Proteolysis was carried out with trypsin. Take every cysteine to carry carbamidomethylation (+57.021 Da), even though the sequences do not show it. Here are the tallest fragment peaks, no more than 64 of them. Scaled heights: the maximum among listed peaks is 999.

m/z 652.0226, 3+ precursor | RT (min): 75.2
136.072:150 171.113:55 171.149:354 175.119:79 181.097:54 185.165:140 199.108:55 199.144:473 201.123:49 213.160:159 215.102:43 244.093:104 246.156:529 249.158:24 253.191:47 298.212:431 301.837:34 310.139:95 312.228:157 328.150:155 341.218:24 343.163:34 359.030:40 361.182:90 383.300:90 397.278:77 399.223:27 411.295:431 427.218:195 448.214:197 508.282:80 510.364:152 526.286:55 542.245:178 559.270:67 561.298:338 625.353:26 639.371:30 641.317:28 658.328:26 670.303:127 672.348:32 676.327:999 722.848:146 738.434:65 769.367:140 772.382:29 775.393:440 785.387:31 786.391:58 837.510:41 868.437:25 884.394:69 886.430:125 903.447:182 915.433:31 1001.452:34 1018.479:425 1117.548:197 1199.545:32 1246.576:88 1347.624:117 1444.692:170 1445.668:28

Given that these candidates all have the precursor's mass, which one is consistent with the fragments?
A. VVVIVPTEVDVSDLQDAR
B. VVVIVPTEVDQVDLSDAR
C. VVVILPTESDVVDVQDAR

It's B: VVVIVPTEVDQVDLSDAR.

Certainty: very strong, 99%
Ions assigned: internal-PT-CO = 171.113, a2 = 171.149, y1 = 175.119, y3++ = 181.097, internal-VI-CO = 185.165, internal-PT = 199.108, b2 = 199.144, internal-LS = 201.123, internal-VI = 213.160, internal-VD = 215.102, internal-DQ = 244.093, y2 = 246.156, b3 = 298.212, internal-PTE-H2O = 310.139, internal-VVI = 312.228, internal-PTE = 328.150, internal-VDQ = 343.163, y3 = 361.182, a4 = 383.300, b4 = 411.295, internal-VPTE = 427.218, y4 = 448.214, b5 = 510.364, internal-PTEVD = 542.245, y5 = 561.298, internal-PTEVDQ = 670.303, y6 = 676.327, y13++ = 722.848, y14++ = 772.382, y7 = 775.393, b8 = 837.510, y8-NH3 = 886.430, y8 = 903.447, y9-NH3 = 1001.452, y9 = 1018.479, y10 = 1117.548, y12 = 1347.624, y13 = 1444.692